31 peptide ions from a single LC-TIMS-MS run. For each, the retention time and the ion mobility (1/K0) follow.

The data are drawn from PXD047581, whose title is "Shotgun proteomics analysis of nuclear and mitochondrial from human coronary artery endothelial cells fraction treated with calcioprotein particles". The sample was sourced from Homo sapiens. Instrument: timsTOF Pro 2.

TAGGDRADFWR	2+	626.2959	14.9	0.921
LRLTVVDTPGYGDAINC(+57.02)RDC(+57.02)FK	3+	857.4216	31.9	1.041
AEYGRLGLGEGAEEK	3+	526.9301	15.6	0.799
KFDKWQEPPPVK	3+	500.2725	14.8	0.841
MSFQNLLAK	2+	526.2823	33.0	0.882
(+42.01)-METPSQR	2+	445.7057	12.1	0.790
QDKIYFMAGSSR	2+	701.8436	18.0	0.966
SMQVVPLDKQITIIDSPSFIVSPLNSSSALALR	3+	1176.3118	51.5	1.175
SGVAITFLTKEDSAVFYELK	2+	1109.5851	46.8	1.281
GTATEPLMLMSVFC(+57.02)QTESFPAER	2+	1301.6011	51.6	1.327
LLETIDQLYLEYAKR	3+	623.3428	44.6	0.870
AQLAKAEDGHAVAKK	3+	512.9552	7.0	0.818
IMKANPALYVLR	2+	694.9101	27.9	1.026
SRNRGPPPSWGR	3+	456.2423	7.7	0.713
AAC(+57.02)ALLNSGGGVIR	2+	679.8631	25.7	0.962
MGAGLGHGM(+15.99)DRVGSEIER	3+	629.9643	13.1	0.875
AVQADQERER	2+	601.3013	6.6	0.905
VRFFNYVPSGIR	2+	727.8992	31.9	1.008
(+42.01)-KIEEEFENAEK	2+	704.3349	42.1	0.985
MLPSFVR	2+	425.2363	25.4	0.782
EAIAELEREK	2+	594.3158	12.7	0.900
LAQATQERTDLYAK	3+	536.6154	11.7	0.822
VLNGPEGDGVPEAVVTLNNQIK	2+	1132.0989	40.0	1.250
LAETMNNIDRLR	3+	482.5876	19.5	0.760
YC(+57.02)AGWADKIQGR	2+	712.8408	16.6	0.974
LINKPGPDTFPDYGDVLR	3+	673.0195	35.2	0.898
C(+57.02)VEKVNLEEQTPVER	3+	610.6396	17.1	0.909
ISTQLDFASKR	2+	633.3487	17.3	0.966
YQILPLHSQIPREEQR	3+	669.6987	23.5	0.928
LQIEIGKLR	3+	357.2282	24.5	0.742
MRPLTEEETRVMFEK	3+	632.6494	23.1	0.908